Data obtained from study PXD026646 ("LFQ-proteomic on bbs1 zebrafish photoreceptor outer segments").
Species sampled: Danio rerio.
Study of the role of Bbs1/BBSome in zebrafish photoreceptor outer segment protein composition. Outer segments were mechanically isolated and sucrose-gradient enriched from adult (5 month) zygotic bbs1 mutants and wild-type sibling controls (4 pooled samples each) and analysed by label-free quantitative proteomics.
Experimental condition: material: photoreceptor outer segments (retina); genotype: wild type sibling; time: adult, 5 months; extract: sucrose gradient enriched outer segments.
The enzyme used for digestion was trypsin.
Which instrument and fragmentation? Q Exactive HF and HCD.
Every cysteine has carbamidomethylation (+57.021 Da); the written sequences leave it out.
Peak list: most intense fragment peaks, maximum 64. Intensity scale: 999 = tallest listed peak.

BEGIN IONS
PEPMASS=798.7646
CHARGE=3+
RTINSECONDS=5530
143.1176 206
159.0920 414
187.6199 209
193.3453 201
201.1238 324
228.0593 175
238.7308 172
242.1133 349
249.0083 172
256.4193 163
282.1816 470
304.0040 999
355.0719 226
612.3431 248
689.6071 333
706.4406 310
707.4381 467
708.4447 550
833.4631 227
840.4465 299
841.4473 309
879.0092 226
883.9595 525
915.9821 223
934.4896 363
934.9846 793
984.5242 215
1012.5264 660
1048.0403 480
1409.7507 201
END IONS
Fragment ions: b2 201.1238 | b3-H2O 282.1816 | y5 612.3431 | y15^2+ 840.4465 | y16^2+ 883.9595 | y17^2+ 934.4896 | y17^2+ iso1 934.9846 | y19^2+ 1012.5264 | y20^2+ 1048.0403 | y12 1409.7507
Best hit: ISVAGVTSGNVEYLAHAIHQVTK (90%)
Modifications: none; Precursor error: +0.7 ppm; Share of listed intensity explained: 42%; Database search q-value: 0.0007; Protein match: Aspartate aminotransferase (got2b, Q7ZWF5); Residues: 406-428; Neutral mass: 2393.272 Da; Order not fixed by the main ion series: I1-S2, G5-V6, G9-V11, E12-I18, H19-K23